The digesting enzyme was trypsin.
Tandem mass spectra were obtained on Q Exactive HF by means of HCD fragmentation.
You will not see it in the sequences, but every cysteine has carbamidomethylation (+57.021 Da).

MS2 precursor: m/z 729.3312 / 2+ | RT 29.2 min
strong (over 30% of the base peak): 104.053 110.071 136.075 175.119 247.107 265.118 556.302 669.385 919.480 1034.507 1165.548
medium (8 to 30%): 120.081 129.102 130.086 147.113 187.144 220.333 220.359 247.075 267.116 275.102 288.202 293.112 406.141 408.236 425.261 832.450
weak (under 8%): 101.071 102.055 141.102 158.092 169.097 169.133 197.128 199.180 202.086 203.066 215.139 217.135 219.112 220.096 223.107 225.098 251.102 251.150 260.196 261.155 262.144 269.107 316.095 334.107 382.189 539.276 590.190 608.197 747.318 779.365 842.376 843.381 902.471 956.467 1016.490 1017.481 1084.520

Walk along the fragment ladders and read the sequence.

A precursor at m/z 729.3312 with charge 2+ means a neutral mass of 1456.648 Da.

In the y series, reading runs from the C-terminus and begins at water plus a proton (19.018):
y1 175.119: +156.101 = R
y2 288.202: +113.083 = L/I
y3 425.261: +137.059 = H
y4 556.302: +131.041 = M
y5 669.385: +113.083 = L/I
y6 832.450: +163.065 = Y
y7 919.480: +87.030 = S
y8 1034.507: +115.027 = D
y9 1165.548: +131.041 = M
Gap between the last y ion and the whole peptide (MH+): 292.11 = a gap that fits E + Y (order open)

Sequence with mass gaps: [292.11 Da]MDSYLMHLR. Read L as L or I.

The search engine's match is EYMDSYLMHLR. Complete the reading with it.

292.11 Da is EY, whose residues add up to 292.106.
Total: 1456.648 Da calculated, 1456.648 Da from the precursor.

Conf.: 0.99
Peak assignments: y1+ = 175.12; y2+ = 288.20; y3+ = 425.26; y4+ = 556.30; y5+ = 669.39; y6+ = 832.45; y7+ = 919.48; y8+ = 1034.51; y9+ = 1165.55; b2+ = 293.11; y1-NH3+ = 158.09; y3-NH3+ = 408.24; y4-NH3+ = 539.28; y8-H2O+ = 1016.49; y8-NH3+ = 1017.48; b2-H2O+ = 275.10; b3-H2O+ = 406.14; b5-H2O+ = 608.20; a1+ = 102.06; a2+ = 265.12; DS internal = 203.07; SY-CO internal = 223.11; MD internal = 247.08; SY internal = 251.10; HL internal = 251.15; MH internal = 269.11; MDS-H2O internal = 316.10; MDS internal = 334.11; LMH internal = 382.19; Imm-M = 104.05; Imm-H = 110.07; Imm-Y = 136.08